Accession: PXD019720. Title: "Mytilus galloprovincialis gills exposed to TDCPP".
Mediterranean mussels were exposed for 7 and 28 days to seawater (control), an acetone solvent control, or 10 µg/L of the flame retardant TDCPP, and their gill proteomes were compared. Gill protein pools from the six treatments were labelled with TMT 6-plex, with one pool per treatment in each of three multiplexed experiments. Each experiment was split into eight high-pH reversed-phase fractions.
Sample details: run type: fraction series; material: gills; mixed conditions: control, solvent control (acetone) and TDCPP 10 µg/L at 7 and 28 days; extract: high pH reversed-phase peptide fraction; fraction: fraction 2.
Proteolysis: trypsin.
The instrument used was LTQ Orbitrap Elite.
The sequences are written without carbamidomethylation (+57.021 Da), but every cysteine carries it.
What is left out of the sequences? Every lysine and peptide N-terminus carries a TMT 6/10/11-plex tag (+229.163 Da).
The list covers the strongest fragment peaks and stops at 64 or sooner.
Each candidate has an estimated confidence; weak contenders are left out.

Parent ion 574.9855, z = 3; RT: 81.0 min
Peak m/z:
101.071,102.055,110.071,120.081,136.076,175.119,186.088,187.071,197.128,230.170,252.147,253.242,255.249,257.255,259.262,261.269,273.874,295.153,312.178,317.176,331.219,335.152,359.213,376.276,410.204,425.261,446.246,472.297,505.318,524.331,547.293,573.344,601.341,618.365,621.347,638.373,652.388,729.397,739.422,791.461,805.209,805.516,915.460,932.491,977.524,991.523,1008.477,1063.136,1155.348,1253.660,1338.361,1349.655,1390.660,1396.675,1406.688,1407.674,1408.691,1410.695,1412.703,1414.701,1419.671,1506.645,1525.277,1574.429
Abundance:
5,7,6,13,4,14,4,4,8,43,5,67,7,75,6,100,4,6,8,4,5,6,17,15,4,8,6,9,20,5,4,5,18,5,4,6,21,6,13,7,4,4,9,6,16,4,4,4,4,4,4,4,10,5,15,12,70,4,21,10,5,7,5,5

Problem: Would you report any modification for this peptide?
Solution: No.

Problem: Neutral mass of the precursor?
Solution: Taking the proton mass 1.00728 off the m/z and then multiplying by 3 gives 1721.935 Da.

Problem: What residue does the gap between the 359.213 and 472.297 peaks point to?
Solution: Spacing 113.084 -> leucine or isoleucine (L/I), residue mass 113.084.

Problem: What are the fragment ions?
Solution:
cleaved tag	230.17
y3	652.39
y2	505.32
b3	601.34
b1	359.21
y6-NH3	977.52
y1	376.28
Imm-F	120.08
b6	915.46
b2	472.30
y4-NH3	791.46
Imm-E	102.06
b4	729.40
a3	573.34
a1	331.22
Imm-Q	101.07

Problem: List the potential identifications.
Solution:
1. ELEQGERFEK (confidence 0.99)

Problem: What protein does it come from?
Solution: adenylate kinase (MGAL_10B065799, A0A8B6BEU5), residues 985 to 994.

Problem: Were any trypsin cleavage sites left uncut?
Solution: 1: after R7.

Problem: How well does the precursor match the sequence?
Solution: Error -0.4 ppm vs. calculated m/z 574.9857.